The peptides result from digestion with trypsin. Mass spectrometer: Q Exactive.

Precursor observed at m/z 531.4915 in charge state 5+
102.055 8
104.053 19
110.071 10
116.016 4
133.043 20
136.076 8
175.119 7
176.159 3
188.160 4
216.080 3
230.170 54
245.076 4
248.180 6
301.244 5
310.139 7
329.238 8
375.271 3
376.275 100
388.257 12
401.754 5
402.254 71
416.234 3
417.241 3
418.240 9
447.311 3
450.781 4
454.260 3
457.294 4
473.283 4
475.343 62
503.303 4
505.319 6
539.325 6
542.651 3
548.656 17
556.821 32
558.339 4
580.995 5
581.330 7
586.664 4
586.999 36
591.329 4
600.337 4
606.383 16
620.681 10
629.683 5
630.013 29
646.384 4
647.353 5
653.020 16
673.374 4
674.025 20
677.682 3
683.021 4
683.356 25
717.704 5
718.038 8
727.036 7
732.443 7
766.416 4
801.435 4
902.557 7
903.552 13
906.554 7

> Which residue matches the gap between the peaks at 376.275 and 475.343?
Subtraction gives 99.068, which matches the residue mass of valine (V) (99.068).

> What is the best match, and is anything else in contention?
[+229.1629]-ESK[+229.1629]PPDSSK[+229.1629]DEC[+57.0215]MVK[+229.1629] [firm]

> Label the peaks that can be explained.
102.055: imm. E
104.053: imm. M
133.043: imm. C(cam)
230.170: tag ion
245.076: internal DE
310.139: internal PPD
376.275: y1+
402.254: b3++
450.781: b4++
475.343: y2+
548.656: b9+++
556.821: b6++
586.999: b10+++
591.329: b7-H2O++
600.337: b7++
606.383: y3+
630.013: b11+++
647.353: internal DSSK[+229.1629]
683.356: b12+++
727.036: b13+++
766.416: y4+

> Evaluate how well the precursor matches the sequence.
The error is -2.4 ppm relative to the theoretical m/z of 531.4928.